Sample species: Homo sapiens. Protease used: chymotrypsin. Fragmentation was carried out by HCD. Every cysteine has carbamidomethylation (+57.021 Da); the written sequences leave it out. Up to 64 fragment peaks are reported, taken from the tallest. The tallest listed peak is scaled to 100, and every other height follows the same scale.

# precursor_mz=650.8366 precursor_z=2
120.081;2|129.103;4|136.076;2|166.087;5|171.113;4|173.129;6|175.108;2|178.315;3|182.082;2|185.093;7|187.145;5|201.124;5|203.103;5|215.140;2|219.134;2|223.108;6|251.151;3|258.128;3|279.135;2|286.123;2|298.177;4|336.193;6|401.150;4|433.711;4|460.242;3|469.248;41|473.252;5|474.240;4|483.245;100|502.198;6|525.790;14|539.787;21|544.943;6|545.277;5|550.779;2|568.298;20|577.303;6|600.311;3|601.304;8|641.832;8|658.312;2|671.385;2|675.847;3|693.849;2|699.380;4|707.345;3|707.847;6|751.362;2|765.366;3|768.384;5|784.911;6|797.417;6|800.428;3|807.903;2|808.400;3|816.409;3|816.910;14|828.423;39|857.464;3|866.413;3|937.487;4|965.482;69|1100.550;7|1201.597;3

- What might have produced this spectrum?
  VTNERVEHIGF
Conf.: almost certain, 99%

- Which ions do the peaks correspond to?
  483.25 b8++ | 965.48 b8 | 828.42 b7 | 539.79 b9++ | 568.30 b10++ | 641.83 prec-H2O++ | 601.30 y10++ | 1100.55 y9 | 336.19 y3 | 223.11 y2 | 173.13 a2 | 166.09 y1 | 473.25 y4 | 201.12 b2 | 937.49 a8 | 171.11 int. IG | 474.24 b8-H2O++ | 699.38 b6 | 800.43 a7 | 600.31 b5 | 251.15 int. HI | 1201.60 y10 | 857.46 y7 | 671.39 a6 | 550.78 y9++ | 120.08 imm(F)